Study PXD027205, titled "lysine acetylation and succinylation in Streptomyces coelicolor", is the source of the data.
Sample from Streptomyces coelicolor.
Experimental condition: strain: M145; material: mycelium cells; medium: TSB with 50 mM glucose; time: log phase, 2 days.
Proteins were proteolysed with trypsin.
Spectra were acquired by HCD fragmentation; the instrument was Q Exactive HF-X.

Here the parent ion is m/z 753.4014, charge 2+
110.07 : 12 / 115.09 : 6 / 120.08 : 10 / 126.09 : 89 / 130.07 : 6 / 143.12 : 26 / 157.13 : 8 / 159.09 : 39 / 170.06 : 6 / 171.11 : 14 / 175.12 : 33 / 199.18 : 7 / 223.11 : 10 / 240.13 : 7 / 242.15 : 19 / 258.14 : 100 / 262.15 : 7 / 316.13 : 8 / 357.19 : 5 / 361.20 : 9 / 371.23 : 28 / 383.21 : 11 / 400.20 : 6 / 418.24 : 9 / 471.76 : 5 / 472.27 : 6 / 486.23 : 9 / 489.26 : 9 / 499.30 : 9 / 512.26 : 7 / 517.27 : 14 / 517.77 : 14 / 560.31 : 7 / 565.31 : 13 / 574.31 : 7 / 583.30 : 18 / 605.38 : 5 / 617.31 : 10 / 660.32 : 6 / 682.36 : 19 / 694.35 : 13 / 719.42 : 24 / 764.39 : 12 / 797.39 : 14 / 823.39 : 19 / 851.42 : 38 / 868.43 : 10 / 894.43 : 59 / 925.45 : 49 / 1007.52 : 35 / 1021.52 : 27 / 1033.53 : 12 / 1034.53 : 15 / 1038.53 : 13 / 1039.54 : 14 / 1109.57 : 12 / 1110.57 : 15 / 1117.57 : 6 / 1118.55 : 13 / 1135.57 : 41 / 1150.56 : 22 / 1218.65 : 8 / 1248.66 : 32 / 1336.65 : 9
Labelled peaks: {"y1 +R": 175.12, "y2 +S": 262.15, "y4 +GV": 418.24, "y5 +F": 565.31, "y6 +E": 694.35, "y7 +E": 823.39, "y8 +A": 894.43, "y9 +I": 1007.52, "y10 +Q": 1135.57, "y11 +I": 1248.66, "b2 +SK[Acetyl]": 258.14, "b3 +I": 371.23, "y10-H2O": 1117.57, "y10-NH3": 1118.55, "b2-H2O": 240.13, "immonium F": 120.08, "immonium K(ac)-NH3": 126.09, "immonium K(ac)": 143.12}
Candidate sequences: {"SK[Acetyl]IQIAEEFGVSR": "secure"}
Mods: acetylation on K2 | Calculated monoisotopic mass: 1504.7886 Da | Precursor mass error: -0.2 ppm | Share of listed intensity explained: 47% | Bonds covered: 10 of 12 | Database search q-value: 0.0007 | From protein: Transcriptional regulator (SCO1463, Q9L0Z6) | Stretches of unproven order: S1-K2, G10-V11